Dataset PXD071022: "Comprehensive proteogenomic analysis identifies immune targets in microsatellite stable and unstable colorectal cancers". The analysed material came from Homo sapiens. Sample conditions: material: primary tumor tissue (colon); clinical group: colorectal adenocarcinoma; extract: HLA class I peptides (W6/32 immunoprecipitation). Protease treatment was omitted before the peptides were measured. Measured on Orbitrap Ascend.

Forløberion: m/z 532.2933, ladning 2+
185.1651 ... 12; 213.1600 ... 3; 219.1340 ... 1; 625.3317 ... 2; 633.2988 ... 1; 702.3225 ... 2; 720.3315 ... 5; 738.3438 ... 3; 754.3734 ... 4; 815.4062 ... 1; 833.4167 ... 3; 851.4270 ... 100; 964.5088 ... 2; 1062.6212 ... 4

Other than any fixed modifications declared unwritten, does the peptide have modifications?
No modification to report.

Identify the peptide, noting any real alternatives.
VLPERYSSL
Certainty: very high, 99%
Other possibilities: none close

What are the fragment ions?
y2 at 219.13; y5 at 625.33; y6 at 754.37; y7 at 851.43; y8 at 964.51; b2 at 213.16; y7-H2O at 833.42; a2 at 185.17; int PERYS at 633.30; int PERYSS at 720.33

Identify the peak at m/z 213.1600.
Assignment for m/z 213.1600: b2, i.e. the first 2 residues (VL), charge 1+.

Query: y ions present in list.
y2, y5, y6, y7 and y8.